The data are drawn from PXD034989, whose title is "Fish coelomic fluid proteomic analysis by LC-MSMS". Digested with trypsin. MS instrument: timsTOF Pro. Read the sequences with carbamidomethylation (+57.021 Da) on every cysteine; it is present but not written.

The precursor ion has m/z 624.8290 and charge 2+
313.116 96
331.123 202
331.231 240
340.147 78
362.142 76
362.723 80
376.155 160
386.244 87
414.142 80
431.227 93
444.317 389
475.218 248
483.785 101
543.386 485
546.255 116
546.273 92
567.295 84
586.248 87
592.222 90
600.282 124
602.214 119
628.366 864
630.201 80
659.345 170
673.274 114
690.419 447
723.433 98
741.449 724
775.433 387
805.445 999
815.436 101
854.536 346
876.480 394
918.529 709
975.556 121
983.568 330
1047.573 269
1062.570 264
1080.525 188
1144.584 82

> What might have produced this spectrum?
{"NSELDM[Oxidation]VLALK": "very high"}

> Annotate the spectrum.
331.231 y(3)
444.317 y(4)
543.386 y(5)
690.419 y(6)
805.445 y(7)
918.529 y(8)
1047.573 y(9)
331.123 b(3)
741.449 y(7)-CH4SO
854.536 y(8)-CH4SO
983.568 y(9)-CH4SO
313.116 b(3)-H2O
376.155 internal-LDM[Oxidation]
431.227 internal-M[Oxidation]VLA
475.218 internal-LDM[Oxidation]V

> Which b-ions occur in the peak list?
b3.

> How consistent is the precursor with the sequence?
The calculated m/z equals 624.8288; accordingly, the error equals +0.2 ppm.